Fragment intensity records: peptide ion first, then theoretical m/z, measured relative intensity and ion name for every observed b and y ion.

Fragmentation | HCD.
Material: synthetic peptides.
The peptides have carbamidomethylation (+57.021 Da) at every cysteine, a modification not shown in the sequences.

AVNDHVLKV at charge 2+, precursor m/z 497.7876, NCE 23
118.086 8 y1+
171.113 44 b2+
246.181 43 y2+
285.156 6 b3+
359.265 16 y3+
400.183 4 b4+
412.735 53 y7++
439.248 48 b8++
458.334 8 y4+
462.269 25 y8++
537.242 12 b5+
595.393 13 y5+
636.310 33 b6+
710.420 11 y6+
749.394 100 b7+
824.462 84 y7+
877.489 12 b8+
923.531 2 y8+

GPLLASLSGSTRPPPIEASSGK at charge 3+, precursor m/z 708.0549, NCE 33
147.113 11 y1+
155.081 68 b2+
204.134 15 y2+
225.121 1 y5++
268.166 70 b3+
291.166 16 y3+
378.198 14 y4+
381.250 11 b4+
443.237 1 y9++
449.235 12 y5+
452.287 7 b5+
491.764 2 y10++
539.319 3 b6+
569.814 1 y11++
578.278 8 y6+
620.338 2 y12++
652.403 1 b7+
663.854 4 y13++
691.362 2 y7+
692.365 19 y14++
735.881 36 y15++
788.415 3 y8+
792.423 19 y16++
835.939 64 y17++
871.458 100 y18++
885.468 4 y9+
928.000 46 y19++
982.520 19 y10+
984.536 17 b11+
984.542 17 y20++
1239.669 1 y12+
1383.723 2 y14+
1470.755 4 y15+

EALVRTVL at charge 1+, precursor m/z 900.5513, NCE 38
201.087 100 b2+
231.170 4 y2+
314.171 90 b3+
413.239 13 b4+
488.319 14 y4+
569.341 35 b5+
670.388 13 b6+
700.472 4 y6+
769.457 15 b7+
771.509 24 y7+

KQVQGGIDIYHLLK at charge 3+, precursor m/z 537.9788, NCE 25
147.113 42 y1+
187.144 17 y3++
242.648 2 b4++
255.674 8 y4++
257.161 4 b2+
260.197 14 y2+
271.158 7 b5++
299.669 14 b6++
337.205 18 y5++
356.211 3 b7++
356.229 14 b3+
373.281 19 y3+
393.747 40 y6++
413.725 26 b8++
451.261 58 y7++
470.267 5 b9++
484.288 14 b4+
507.803 16 y8++
510.340 38 y4+
536.313 8 y9++
541.309 6 b5+
564.824 32 y10++
598.331 92 b6+
620.328 40 b11++
628.854 11 y11++
673.403 100 y5+
676.870 46 b12++
678.388 30 y12++
711.415 29 b7+
733.412 61 b13++
742.417 40 y13++
786.487 43 y6+
826.442 80 b8+
901.514 95 y7+
939.526 20 b9+
1014.598 3 y8+
1071.620 4 y9+
1102.589 6 b10+
1128.641 15 y10+
1256.700 4 y11+

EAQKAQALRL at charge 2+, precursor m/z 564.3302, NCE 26
201.087 7 b2+
288.203 20 y2+
329.146 21 b3+
400.261 11 y7++
464.290 28 y8++
472.324 24 y4+
498.783 41 b9++
499.809 27 y9++
528.278 12 b5+
600.383 47 y5+
671.420 100 y6+
799.515 52 y7+
927.573 11 y8+

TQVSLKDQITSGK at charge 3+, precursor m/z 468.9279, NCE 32
147.113 16 y1+
196.611 1 y4++
204.134 25 y2+
230.114 100 b2+
253.153 1 y5++
291.166 42 y3+
329.182 6 b3+
374.695 1 y7++
386.714 1 b7++
392.214 48 y4+
416.214 1 b4+
438.743 46 y8++
450.743 1 b8++
495.285 27 y9++
505.298 17 y5+
529.298 1 b5+
538.801 81 y10++
588.335 73 y11++
633.357 14 y6+
652.364 3 y12++
657.393 1 b6+
748.384 53 y7+
772.420 1 b7+
876.479 32 y8+
900.479 2 b8+
989.563 8 y9+
1013.563 1 b9+
1076.595 7 y10+

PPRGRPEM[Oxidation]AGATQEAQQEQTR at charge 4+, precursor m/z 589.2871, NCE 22
267.138 7 y4++
276.167 12 y2+
331.167 18 y5++
395.196 20 y6++
404.225 21 y3+
430.715 10 y7++
455.895 14 b13+++
498.909 100 b14+++
522.588 46 b15+++
533.267 39 b10++
533.268 39 y4+
559.265 11 y9++
565.274 16 b16+++
568.785 16 b11++
607.960 15 b17+++
619.309 35 b12++
650.974 10 b18+++
661.326 72 y5+
683.338 67 b13++
747.860 84 b14++
783.378 53 b15++
789.385 56 y6+
847.407 22 b16++
860.422 13 y7+
989.465 10 y8+

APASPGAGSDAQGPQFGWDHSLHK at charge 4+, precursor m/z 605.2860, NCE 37
147.113 26 y1+
169.097 44 b2+
240.134 19 b3+
284.172 33 y2+
327.163 54 y8+++
327.166 54 b4+
397.256 17 y3+
424.219 34 b5+
451.223 6 y11+++
481.241 40 b6+
484.288 21 y4+
490.241 19 y8++
552.278 35 b7+
563.775 30 y9++
609.299 24 b8+
621.347 47 y5+
627.804 9 y10++
676.331 30 y11++
696.331 31 b9+
704.841 55 y12++
736.374 31 y6+
811.358 100 b10+
882.395 20 b11+
922.453 18 y7+
979.474 58 y8+
1125.520 8 y22++
1126.543 53 y9+
1408.676 7 y12+

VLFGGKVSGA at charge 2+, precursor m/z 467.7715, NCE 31
147.076 4 y2+
213.160 58 b2+
234.108 2 y3+
333.177 2 y4+
360.228 1 b3+
361.695 12 y8++
417.250 1 b4+
418.237 1 y9++
474.271 1 b5+
518.293 18 y6+
575.315 73 y7+
602.366 4 b6+
701.434 1 b7+
722.383 100 y8+
788.466 1 b8+
835.467 9 y9+
845.488 1 b9+

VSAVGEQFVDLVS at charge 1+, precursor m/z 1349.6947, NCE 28
187.108 1 b2+
258.145 11 b3+
357.213 12 b4+
543.277 26 b6+
671.336 50 b7+
679.366 3 y6+
807.425 6 y7+
818.404 100 b8+
917.473 50 b9+
1032.500 78 b10+
1092.557 2 y10+
1145.584 65 b11+
1244.652 22 b12+

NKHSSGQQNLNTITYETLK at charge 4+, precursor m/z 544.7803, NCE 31
147.113 7 y1+
243.145 3 b2+
260.197 7 y2+
277.638 1 b5++
306.148 1 b6++
327.821 1 b9+++
361.245 12 y3+
370.178 3 b7++
377.703 3 y6++
380.204 1 b3+
434.207 6 b8++
437.213 12 b12+++
467.236 3 b4+
490.287 12 y4+
491.228 33 b9++
547.771 22 b10++
554.268 3 b5+
604.792 22 b11++
611.290 3 b6+
653.350 21 y5+
655.316 21 b12++
739.348 3 b7+
754.398 100 y6+
867.482 10 y7+
968.530 6 y8+
981.450 2 b9+
1082.573 1 y9+
1094.534 1 b10+

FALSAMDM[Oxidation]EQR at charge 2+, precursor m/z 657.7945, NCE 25
175.119 14 y1+
219.113 100 b2+
303.178 8 y2+
332.197 26 b3+
413.165 3 y6++
419.229 17 b4+
432.220 4 y3+
448.684 6 y7++
490.266 10 b5+
492.200 6 y8++
548.742 42 y9++
579.255 7 y4+
584.260 5 y10++
621.307 3 b6+
694.282 29 y5+
736.333 2 b7+
825.323 49 y6+
896.360 41 y7+
983.392 87 y8+
1012.411 2 b9+
1096.476 31 y9+
1167.513 7 y10+

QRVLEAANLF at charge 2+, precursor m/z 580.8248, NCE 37
166.086 34 y1+
279.170 11 y2+
285.167 6 b2+
313.685 5 b5++
349.203 7 b6++
384.235 5 b3+
384.722 1 b7++
497.319 10 b4+
498.285 4 b9++
626.362 41 b5+
697.399 47 b6+
768.436 50 b7+
882.479 100 b8+
995.563 4 b9+